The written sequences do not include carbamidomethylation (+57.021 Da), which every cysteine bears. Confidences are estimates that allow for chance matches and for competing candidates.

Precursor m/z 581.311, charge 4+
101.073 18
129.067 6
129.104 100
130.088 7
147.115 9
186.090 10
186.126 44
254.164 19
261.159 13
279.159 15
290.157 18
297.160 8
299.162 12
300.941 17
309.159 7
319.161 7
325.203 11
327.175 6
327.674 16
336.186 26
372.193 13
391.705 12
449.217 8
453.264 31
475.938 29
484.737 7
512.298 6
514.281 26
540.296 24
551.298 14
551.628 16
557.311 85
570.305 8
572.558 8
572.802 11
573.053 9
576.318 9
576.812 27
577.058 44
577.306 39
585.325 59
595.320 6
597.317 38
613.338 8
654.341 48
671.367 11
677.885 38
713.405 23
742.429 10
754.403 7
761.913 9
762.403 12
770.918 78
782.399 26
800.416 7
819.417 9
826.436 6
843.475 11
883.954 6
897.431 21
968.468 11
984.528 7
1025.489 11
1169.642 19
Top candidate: RPAQSGGQN(deam)AGKPTQTGKPAQNK
Assignment confidence: 99%
Modified residues: deamidation on N9
Molecular formula: C95H160N34O34
Monoisotopic mass: 2321.1836 Da
Explained intensity: 87%
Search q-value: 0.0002
Protein match: Translation initiation factor IF-2 (infB, A0AAW9JZQ6)
Protein positions: 88-110
Observed mass: 2321.215 Da
Order not fixed by the main ion series: R1-P2, P13-Q15, P19-Q21
Labelled peaks: y1 = 147.115, y2 = 261.159, y5 = 557.311, y5(2+) = 279.159, y7 = 742.429, y8 = 843.475, y11 = 1169.642, y11(2+) = 585.325, y13(2+) = 677.885, y14(2+) = 713.405, y14(3+) = 475.938, y15(2+) = 770.918, y15(3+) = 514.281, b2 = 254.164, b3 = 325.203, b4 = 453.264, b5 = 540.296, b6 = 597.317, b6(2+) = 299.162, b7 = 654.341, b7(2+) = 327.674, b8 = 782.399, b8(2+) = 391.705, b9 = 897.431, b9(2+) = 449.217, b10 = 968.468, b10(2+) = 484.737, b11 = 1025.489, b17(2+) = 819.417, y1-18 = 129.104, y1-17 = 130.088, y3-17 = 372.193, y11-18(2+) = 576.318, y15-18(2+) = 761.913, y15-17(2+) = 762.403, b6-18(2+) = 290.157, b7-17(2+) = 319.161, a5 = 512.298, a8 = 754.403, precursor-18(4+) = 576.812, precursor-17(4+) = 577.058, internal-AG = 129.067, internal-GQ = 186.090, internal-GK = 186.126, internal-PAQ = 297.160, internal-PTQTGK = 613.338, imm. Q = 101.073, precursor-17(4+) isotope = 577.306

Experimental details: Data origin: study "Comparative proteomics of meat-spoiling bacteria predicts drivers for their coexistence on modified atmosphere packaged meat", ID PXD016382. Sample conditions: material: bacterial cells; medium: meat simulation medium; time: exponential growth phase. The protein sample was treated with trypsin for digestion. Acquisition details: instrument Q Exactive HF-X, fragmentation HCD.